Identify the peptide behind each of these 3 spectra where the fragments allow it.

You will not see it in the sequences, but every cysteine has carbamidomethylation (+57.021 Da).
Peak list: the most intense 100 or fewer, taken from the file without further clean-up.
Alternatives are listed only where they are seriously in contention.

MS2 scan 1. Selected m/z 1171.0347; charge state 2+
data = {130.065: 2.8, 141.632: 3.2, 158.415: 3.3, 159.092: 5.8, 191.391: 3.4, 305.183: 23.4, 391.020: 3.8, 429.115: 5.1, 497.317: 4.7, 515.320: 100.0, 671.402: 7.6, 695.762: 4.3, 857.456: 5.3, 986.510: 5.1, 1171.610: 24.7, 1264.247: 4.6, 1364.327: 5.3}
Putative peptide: WTSDGSGMYEIQEADGVPIGTK
ID confidence: 60%
Not ruled out: other [40%]
Annotation:
immonium W	159.09
y3	305.18
y5-H2O	497.32
y5	515.32
y7	671.40
y9	857.46
y10	986.51

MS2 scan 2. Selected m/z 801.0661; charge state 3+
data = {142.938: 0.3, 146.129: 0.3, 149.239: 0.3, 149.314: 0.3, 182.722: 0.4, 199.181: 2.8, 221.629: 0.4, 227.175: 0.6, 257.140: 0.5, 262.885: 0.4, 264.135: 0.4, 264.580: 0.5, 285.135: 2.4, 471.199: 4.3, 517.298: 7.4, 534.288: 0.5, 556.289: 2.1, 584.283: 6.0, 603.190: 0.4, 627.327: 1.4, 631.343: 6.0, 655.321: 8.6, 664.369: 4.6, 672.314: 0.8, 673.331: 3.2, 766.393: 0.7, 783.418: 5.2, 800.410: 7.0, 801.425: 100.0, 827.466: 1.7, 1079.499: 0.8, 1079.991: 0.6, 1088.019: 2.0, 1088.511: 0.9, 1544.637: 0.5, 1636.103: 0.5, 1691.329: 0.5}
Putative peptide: IINNSDNSDKDKETPVPANTTK
ID confidence: 60%
Not ruled out: other [40%]
Annotation:
a2	199.18
b2	227.18
y5	534.29
y6	631.34
y8	827.47
y20-NH3 2+	1079.50
y20-NH3 2+ isotope	1079.99
y20 2+	1088.02
y20 2+ isotope	1088.51

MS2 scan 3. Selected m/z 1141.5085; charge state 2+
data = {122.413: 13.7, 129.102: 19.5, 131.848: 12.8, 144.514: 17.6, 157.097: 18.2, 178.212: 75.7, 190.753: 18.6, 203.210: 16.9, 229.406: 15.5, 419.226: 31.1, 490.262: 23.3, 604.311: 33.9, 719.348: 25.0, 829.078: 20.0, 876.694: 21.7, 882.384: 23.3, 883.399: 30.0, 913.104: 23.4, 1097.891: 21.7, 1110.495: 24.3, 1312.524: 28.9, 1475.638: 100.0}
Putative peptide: GVSLGETYYDSDIYDNAGTGGK
ID confidence: 90%
Annotation:
a2	129.10
b2	157.10
y5	419.23
y6	490.26
y7	604.31
y9	882.38
y11	1110.50
y14	1475.64

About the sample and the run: Species in the dataset: Spodoptera frugiperda and Trichoplusia ni. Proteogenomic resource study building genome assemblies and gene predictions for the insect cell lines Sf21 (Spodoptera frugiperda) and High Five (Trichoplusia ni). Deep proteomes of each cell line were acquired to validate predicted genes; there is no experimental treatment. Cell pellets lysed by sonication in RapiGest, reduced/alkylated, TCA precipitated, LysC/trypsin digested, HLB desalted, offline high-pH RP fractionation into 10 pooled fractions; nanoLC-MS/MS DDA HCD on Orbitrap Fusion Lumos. The protease here was trypsin. Note that fragments of known charge are reported as if singly charged.